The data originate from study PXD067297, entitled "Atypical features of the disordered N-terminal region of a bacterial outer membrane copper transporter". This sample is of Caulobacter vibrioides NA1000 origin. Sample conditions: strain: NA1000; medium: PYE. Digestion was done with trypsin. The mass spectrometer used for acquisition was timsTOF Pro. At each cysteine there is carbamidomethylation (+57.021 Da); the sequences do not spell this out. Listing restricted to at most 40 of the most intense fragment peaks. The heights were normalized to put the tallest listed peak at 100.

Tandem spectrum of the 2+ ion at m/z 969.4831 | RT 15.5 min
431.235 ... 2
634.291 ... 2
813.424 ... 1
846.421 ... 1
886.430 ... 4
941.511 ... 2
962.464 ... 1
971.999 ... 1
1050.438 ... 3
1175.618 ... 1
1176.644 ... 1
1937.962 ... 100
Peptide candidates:
1) VFSHYEPHKGPIDQQR | 0.90
Modified residues: none | Elemental formula: C87H128N26O25 | Calculated monoisotopic mass: 1936.9544 Da | Matched intensity: 92% | Backbone bonds with an ion: 6 of 15 | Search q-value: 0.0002 | Protein: Large ribosomal subunit assembly factor BipA (bipA, A0A0H3C6J8) | Position in protein: 475-490 | Species: Caulobacter vibrioides
Peak annotations: 431.235 -> y(3) | 634.291 -> b(5) | 813.424 -> y(7) | 846.421 -> y(14)^2+ | 941.511 -> y(8) | 1175.618 -> y(10) | 1937.962 -> p